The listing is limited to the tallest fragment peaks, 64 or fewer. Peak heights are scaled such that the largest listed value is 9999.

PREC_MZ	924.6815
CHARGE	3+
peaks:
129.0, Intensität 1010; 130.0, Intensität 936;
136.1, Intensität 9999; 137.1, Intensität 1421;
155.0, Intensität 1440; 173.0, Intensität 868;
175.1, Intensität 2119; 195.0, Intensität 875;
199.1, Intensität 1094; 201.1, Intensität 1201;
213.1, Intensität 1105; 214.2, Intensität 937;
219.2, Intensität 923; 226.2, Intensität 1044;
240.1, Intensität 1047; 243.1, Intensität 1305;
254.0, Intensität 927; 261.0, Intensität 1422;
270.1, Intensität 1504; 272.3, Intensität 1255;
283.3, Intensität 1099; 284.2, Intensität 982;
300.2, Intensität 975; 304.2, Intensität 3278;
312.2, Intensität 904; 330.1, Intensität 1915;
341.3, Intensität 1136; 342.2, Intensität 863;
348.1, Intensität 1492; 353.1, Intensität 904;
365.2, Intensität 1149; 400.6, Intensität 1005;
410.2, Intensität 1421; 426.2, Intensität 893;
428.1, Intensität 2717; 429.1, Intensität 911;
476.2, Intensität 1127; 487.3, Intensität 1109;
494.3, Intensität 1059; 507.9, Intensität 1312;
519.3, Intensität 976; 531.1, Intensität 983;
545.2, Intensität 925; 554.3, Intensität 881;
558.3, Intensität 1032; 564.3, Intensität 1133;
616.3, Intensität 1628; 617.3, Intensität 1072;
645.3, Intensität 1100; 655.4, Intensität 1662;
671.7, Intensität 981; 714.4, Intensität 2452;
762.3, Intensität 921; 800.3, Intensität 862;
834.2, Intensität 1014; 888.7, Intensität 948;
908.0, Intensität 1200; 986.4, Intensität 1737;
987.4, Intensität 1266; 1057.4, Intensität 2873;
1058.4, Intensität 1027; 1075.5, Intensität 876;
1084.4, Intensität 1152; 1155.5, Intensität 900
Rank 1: ADLEESMEFVDPGVAGES[Phospho]DAS[Phospho]GDER (confident)
Formula: C106H164N28O53P2S | Bonds covered: 7 of 24 | Protein match: Beclin 1-associated autophagy-related key regulator (Atg14, Q8CDJ3) | Measured neutral mass: 2771.023 Da | Order taken from the database: A1-L3, M7-D19, A20-S21, G22-D23
Explained peaks: y2+ at 304.2, y6+ at 714.4, y1+ at 175.1, y6-H3PO4+ at 616.3, a3+ at 272.3, y10-H3PO4+ at 1084.4, y4+ at 476.2, b6+ at 645.3, b5+ at 558.3, b3+ at 300.2, y5-H3PO4+ at 545.2, y15-H3PO4++ at 762.3, y11-H3PO4+ at 1155.5

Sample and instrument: Sample from Mus musculus. The experiment used Orbitrap Fusion Lumos as its mass spectrometer. The fragment scans are low resolution (about ±0.5 m/z).